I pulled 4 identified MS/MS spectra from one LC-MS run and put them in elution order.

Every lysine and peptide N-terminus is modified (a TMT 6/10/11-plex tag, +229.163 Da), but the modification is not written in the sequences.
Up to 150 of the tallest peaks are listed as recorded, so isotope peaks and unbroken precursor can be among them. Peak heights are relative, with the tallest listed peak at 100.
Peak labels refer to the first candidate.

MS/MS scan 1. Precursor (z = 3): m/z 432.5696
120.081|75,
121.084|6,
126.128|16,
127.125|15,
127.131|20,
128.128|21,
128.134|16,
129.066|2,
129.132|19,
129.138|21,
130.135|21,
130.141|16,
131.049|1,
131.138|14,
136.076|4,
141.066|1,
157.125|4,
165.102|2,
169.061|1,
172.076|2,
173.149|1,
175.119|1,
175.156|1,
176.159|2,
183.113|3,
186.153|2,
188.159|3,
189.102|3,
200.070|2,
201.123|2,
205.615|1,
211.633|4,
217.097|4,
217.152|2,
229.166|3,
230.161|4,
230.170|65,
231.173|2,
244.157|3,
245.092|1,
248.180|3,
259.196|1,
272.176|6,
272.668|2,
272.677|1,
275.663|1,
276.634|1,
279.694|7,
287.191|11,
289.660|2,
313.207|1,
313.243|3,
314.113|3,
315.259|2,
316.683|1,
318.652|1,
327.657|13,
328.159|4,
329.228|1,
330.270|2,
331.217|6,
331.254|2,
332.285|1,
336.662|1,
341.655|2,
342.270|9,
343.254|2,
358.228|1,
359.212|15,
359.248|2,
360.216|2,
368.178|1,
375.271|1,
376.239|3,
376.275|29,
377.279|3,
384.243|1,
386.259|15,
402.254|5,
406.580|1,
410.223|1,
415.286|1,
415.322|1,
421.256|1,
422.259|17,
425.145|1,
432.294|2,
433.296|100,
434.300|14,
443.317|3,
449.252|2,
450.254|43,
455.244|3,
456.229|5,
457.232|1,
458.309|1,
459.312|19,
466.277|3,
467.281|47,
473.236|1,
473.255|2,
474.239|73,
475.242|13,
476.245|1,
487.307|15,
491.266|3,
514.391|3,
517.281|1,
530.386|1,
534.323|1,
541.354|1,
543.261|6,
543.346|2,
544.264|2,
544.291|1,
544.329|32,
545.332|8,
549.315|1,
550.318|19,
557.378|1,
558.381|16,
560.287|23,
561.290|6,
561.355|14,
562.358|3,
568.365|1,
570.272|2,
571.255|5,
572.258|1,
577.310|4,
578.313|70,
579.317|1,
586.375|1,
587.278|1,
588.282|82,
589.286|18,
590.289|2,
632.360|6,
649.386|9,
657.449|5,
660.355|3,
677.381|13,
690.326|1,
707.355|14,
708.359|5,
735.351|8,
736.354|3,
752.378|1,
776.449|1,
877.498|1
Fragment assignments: y1 +K 376.275 | y2^2 +G 217.152 | y3 +Q 561.355 | b1 +E 359.212 | b2 +D 474.239 | b3 +N 588.282 | b4 +F 735.351 | y1-NH3 359.248 | y2-H2O 415.286 | y3-H2O 543.346 | y3-NH3 544.329 | y3-NH3^2 272.668 | b2-H2O 456.229 | b3-H2O 570.272 | b3-NH3 571.255 | a1 331.217 | a3 560.287 | a4 707.355 | imm F 120.081 | cleaved tag 230.170 | tag reporter 126.128 | tag reporter 127.125 | tag reporter 127.131 | tag reporter 128.128 | tag reporter 128.134 | tag reporter 129.132 | tag reporter 129.138 | tag reporter 130.135 | tag reporter 130.141 | tag reporter 131.138 | imm F+i 121.084 | cleaved tag+i 231.173 | b1+i 360.216 | y1+i 377.279 | b2-H2O+i 457.232 | b2+i 475.242 | b2+2i 476.245 | y3-NH3+i 545.332 | a3+i 561.290 | y3+i 562.358 | b3-NH3+i 572.258 | b3+i 589.286 | b3+2i 590.289 | a4+i 708.359 | b4+i 736.354
Interpretation: EDNFQGK (98%)

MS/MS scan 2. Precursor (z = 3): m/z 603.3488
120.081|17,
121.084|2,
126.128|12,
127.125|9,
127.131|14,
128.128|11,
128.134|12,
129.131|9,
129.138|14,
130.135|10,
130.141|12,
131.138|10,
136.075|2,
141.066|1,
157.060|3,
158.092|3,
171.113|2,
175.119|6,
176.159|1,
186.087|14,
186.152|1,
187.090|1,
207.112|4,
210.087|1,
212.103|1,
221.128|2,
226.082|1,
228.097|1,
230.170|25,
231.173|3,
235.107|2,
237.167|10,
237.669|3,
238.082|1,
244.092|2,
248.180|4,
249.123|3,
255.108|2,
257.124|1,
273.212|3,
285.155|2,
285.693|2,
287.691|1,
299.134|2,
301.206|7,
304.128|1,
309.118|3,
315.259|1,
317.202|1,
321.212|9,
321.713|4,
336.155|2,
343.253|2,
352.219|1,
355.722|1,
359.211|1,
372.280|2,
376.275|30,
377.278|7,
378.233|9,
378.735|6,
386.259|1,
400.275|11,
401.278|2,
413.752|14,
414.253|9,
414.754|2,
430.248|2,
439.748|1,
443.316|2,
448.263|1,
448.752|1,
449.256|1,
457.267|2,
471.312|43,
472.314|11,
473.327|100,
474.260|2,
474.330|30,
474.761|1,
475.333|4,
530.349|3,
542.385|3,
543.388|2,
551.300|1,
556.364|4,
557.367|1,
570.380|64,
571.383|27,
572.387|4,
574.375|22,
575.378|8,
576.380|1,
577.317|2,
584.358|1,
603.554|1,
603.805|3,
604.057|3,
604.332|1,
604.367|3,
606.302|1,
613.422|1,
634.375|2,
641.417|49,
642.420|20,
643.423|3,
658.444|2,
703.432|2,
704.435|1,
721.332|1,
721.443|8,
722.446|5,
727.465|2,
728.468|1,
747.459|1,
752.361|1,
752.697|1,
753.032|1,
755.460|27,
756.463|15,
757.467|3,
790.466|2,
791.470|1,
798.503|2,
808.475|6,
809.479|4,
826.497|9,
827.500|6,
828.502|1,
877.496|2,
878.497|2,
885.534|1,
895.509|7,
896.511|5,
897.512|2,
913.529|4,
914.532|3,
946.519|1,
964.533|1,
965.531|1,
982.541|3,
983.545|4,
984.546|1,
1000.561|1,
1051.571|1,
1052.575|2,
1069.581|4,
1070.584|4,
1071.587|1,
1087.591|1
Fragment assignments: y1 +K 376.275 | y2 +P 473.327 | y2^2 237.167 | y3 +T 574.375 | y3^2 287.691 | y4 +F 721.443 | y5 +S 808.475 | y6 +S 895.509 | y7 +S 982.541 | b1 +A 301.206 | b2 +V 400.275 | b3 +A 471.312 | b4 +V 570.380 | b5 +A 641.417 | b6 +N 755.460 | b7 +A 826.497 | b8 +S 913.529 | b9 +S 1000.561 | b10 +S 1087.591 | y3-H2O 556.364 | y4-H2O 703.432 | y4-H2O^2 352.219 | y5-H2O 790.466 | y6-H2O 877.496 | y6-NH3^2 439.748 | y7-H2O 964.533 | b10-H2O 1069.581 | a1 273.212 | a2 372.280 | a3 443.316 | a4 542.385 | a5 613.422 | a6 727.465 | a7 798.503 | a8 885.534 | int(AN-CO) 158.092 | int(VA) 171.113 | int(AN) 186.087 | int(SF-CO) 207.112 | int(FT-CO) 221.128 | int(SF) 235.107 | int(FT) 249.123 | int(ANA) 257.124 | int(VAN) 285.155 | int(SFT) 336.155 | imm F 120.081 | cleaved tag 230.170 | tag reporter 126.128 | tag reporter 127.125 | tag reporter 127.131 | tag reporter 128.128 | tag reporter 128.134 | tag reporter 129.131 | tag reporter 129.138 | tag reporter 130.135 | tag reporter 130.141 | tag reporter 131.138 | imm F+i 121.084 | int(AN)+i 187.090 | cleaved tag+i 231.173 | y2^2+i 237.669 | y1+i 377.278 | b2+i 401.278 | b3+i 472.314 | y2+i 474.330 | y2+2i 475.333 | a4+i 543.388 | y3-H2O+i 557.367 | b4+i 571.383 | b4+2i 572.387 | y3+i 575.378 | y3+2i 576.380 | b5+i 642.420 | b5+2i 643.423 | y4-H2O+i 704.435 | y4+i 722.446 | a6+i 728.468 | b6+i 756.463 | b6+2i 757.467 | y5-H2O+i 791.470 | y5+i 809.479 | b7+i 827.500 | b7+2i 828.502 | y6-H2O+i 878.497 | y6+i 896.511 | y6+2i 897.512 | b8+i 914.532 | b10-H2O+i 1070.584 | b10-H2O+2i 1071.587
Interpretation: AVAVANASSSFTPK (99%)

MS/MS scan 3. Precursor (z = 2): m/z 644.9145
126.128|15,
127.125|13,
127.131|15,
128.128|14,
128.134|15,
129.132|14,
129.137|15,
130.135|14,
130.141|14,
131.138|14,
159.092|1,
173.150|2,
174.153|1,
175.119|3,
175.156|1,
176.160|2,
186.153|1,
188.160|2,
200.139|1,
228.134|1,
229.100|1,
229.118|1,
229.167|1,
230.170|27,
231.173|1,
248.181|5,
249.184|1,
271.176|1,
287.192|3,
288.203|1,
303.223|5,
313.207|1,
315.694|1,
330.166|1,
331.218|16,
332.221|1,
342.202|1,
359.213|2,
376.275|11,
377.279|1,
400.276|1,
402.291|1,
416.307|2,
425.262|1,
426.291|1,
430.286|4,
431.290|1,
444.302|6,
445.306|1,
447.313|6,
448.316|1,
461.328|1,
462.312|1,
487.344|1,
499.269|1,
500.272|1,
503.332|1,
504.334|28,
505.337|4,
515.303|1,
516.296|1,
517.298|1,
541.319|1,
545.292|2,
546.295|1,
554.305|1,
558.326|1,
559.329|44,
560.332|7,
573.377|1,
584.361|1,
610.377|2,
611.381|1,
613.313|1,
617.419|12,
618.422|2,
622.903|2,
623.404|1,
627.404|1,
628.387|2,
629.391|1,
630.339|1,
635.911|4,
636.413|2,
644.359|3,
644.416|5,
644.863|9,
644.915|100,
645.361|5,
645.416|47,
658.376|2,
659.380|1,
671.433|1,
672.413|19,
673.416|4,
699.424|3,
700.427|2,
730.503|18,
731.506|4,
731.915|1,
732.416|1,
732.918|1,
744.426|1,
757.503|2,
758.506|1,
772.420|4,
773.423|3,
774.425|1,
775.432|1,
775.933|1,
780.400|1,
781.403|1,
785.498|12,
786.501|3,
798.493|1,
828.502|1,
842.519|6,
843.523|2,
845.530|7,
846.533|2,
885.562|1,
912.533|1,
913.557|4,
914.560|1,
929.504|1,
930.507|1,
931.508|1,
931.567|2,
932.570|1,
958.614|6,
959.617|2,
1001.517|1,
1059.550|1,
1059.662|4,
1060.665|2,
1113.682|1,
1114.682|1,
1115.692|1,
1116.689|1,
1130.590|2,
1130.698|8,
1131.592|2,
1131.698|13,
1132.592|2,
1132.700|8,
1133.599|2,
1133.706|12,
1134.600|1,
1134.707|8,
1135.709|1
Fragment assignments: y1 +K 376.275 | y2 +A 447.313 | y3 +G 504.334 | y4 +I 617.419 | y5 +L 730.503 | y6 +D 845.530 | y7 +L 958.614 | b1 +T 331.218 | b2 +L 444.302 | b3 +D 559.329 | b4 +L 672.413 | b5 +I 785.498 | b6 +G 842.519 | b7 +A 913.557 | y2-NH3 430.286 | y6-NH3 828.502 | b2-H2O 426.291 | b3-H2O 541.319 | a1 303.223 | a2 416.307 | a4 644.416 | a5 757.503 | a7 885.562 | precursor-H2O^2 635.911 | precursor^2 644.915 | int(LD) 229.118 | int(LDL) 342.202 | cleaved tag 230.170 | tag reporter 126.128 | tag reporter 127.125 | tag reporter 127.131 | tag reporter 128.128 | tag reporter 128.134 | tag reporter 129.132 | tag reporter 129.137 | tag reporter 130.135 | tag reporter 130.141 | tag reporter 131.138 | cleaved tag+i 231.173 | b1+i 332.221 | y1+i 377.279 | y2-NH3+i 431.290 | b2+i 445.306 | y2+i 448.316 | y3+i 505.337 | b3+i 560.332 | y4+i 618.422 | precursor-H2O^2+i 636.413 | precursor^2+i 645.416 | b4+i 673.416 | y5+i 731.506 | a5+i 758.506 | b5+i 786.501 | b6+i 843.523 | y6+i 846.533 | b7+i 914.560 | y7+i 959.617
Interpretation: TLDLIGAK (99%)

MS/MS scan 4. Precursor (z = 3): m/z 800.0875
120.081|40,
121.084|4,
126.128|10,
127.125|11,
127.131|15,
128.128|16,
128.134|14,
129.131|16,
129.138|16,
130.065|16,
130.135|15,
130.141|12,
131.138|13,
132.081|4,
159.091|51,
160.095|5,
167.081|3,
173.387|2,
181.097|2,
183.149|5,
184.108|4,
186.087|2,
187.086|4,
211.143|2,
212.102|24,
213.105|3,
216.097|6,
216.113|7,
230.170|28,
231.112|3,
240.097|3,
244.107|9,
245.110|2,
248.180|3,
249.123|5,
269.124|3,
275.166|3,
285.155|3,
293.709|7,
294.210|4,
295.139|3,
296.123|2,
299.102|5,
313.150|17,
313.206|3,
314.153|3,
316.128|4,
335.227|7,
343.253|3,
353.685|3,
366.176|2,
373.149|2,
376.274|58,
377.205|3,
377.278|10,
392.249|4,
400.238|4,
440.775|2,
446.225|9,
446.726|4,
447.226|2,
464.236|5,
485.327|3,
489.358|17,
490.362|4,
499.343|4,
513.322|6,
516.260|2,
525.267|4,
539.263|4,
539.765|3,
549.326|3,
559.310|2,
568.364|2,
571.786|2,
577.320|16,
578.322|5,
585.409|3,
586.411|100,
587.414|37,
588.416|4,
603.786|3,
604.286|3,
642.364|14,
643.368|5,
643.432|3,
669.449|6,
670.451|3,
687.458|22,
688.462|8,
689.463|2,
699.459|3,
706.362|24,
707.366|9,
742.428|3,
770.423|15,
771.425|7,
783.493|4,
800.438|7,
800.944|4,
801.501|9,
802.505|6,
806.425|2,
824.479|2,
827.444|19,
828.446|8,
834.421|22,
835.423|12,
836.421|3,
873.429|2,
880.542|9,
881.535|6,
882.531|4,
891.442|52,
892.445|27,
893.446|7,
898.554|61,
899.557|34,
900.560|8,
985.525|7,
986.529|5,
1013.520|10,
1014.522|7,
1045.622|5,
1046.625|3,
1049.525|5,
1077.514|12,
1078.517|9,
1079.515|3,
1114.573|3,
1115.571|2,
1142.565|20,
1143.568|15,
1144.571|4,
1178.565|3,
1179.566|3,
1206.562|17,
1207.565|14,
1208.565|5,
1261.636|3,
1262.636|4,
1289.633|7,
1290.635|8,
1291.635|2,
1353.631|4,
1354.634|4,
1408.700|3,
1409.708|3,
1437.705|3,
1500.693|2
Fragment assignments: y1 +K 376.274 | y2 +I 489.358 | y3 +P 586.411 | y3^2 293.709 | y4 +T 687.458 | y6 +PN 898.554 | y7 +F 1045.622 | b1 +M(ox) 377.205 | b2 +S 464.236 | b3 +I 577.320 | b4 +E 706.362 | b5 +Q 834.421 | b6 +G 891.442 | b7 +W 1077.514 | b8 +E 1206.562 | b9 +F 1353.631 | b10 +F 1500.693 | y4-H2O 669.449 | y4-H2O^2 335.227 | y5-H2O 783.493 | y5-H2O^2 392.249 | y6-H2O 880.542 | y6-NH3 881.535 | y6-H2O^2 440.775 | b2-CH4SO 400.238 | b2-H2O 446.225 | b3-CH4SO 513.322 | b3-H2O 559.310 | b4-CH4SO 642.364 | b5-CH4SO 770.423 | b6-CH4SO 827.444 | b6-H2O 873.429 | b7-CH4SO 1013.520 | b8-CH4SO 1142.565 | b9-CH4SO 1289.633 | a3 549.326 | a5 806.425 | a7 1049.525 | a8 1178.565 | int(PI-CO) 183.149 | int(PN-CO) 184.108 | int(QG) 186.087 | int(PI) 211.143 | int(PN) 212.102 | int(NT) 216.097 | int(GW-CO) 216.113 | int(GW) 244.107 | int(PNT-H2O) 295.139 | int(PNT) 313.150 | int(WE) 316.128 | int(GWE) 373.149 | imm F 120.081 | imm W 159.091 | cleaved tag 230.170 | tag reporter 126.128 | tag reporter 127.125 | tag reporter 127.131 | tag reporter 128.128 | tag reporter 128.134 | tag reporter 129.131 | tag reporter 129.138 | tag reporter 130.135 | tag reporter 130.141 | tag reporter 131.138 | imm F+i 121.084 | imm W+i 160.095 | int(PN)+i 213.105 | int(GW)+i 245.110 | y3^2+i 294.210 | int(PNT)+i 314.153 | y1+i 377.278 | b2-H2O+i 447.226 | y2+i 490.362 | b3+i 578.322 | y3+i 587.414 | y3+2i 588.416 | b4-CH4SO+i 643.368 | y4-H2O+i 670.451 | y4+i 688.462 | y4+2i 689.463 | b4+i 707.366 | b5-CH4SO+i 771.425 | b6-CH4SO+i 828.446 | b5+i 835.423 | b5+2i 836.421 | y6-NH3+i 882.531 | b6+i 892.445 | b6+2i 893.446 | y6+i 899.557 | y6+2i 900.560 | b7-CH4SO+i 1014.522 | y7+i 1046.625 | b7+i 1078.517 | b7+2i 1079.515 | b8-CH4SO+i 1143.568 | b8-CH4SO+2i 1144.571 | a8+i 1179.566 | b8+i 1207.565 | b8+2i 1208.565 | b9-CH4SO+i 1290.635 | b9-CH4SO+2i 1291.635 | b9+i 1354.634
Interpretation: M(ox)SIEQGWEFFPNTPIK (99%)

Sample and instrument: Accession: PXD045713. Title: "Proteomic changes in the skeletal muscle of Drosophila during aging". The sample was prepared from Drosophila melanogaster. Thoraces (50 per sample) homogenised in 8 M urea, LysC/trypsin digestion, TMT 10-plex labelling, pooled, basic pH reverse-phase fractionation, acidic pH C18 nanoLC-MS/MS on Orbitrap Fusion, data-dependent HCD. Digest: trypsin. The mass spectrometer used was Orbitrap Fusion, with HCD as the fragmentation method.